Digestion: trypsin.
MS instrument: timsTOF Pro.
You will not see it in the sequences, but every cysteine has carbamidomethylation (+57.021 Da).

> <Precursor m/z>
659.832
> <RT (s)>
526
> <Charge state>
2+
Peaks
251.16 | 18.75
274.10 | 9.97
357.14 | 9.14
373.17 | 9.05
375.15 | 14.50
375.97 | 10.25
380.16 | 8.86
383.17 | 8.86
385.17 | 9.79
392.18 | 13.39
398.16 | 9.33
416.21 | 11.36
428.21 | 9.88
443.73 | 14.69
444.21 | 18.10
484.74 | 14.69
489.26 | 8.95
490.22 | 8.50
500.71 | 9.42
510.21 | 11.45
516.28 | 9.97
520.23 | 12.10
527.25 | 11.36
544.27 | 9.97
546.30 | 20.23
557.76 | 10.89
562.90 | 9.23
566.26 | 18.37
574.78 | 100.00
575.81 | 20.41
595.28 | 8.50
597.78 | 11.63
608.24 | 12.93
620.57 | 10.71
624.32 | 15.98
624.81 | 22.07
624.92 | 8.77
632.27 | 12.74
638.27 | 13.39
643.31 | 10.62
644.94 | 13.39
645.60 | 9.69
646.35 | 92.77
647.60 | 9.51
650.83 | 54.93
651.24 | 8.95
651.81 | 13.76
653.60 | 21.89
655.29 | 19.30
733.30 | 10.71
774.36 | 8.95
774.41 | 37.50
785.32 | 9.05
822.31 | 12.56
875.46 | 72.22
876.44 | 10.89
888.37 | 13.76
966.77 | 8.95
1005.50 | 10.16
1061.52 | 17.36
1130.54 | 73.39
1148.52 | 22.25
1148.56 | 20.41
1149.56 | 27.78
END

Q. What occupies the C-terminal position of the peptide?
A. That is arginine (R).

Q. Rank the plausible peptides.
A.
1. AVSGETQTELQR 99%

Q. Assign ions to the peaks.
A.
646.35	y5
774.41	y6
875.46	y7
1061.52	y9
1148.56	y10
574.78	y10 2+
624.32	y11 2+
444.21	b5
774.36	b8
1130.54	y10-H2O
566.26	y10-NH3 2+
527.25	b6-H2O
655.29	b7-H2O
416.21	a5
650.83	prec-H2O 2+
274.10	internal SGE
373.17	internal VSGE
1149.56	y10 iso1

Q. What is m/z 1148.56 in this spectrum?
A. The ion observed at m/z 1148.56 is y10. It represents the last 10 residues (SGETQTELQR), charge 1+.

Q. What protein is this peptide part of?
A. YD repeat protein (Amuc_0983, B2UQS7), residues 924 to 935; the same sequence is also encoded elsewhere (other genes: 1).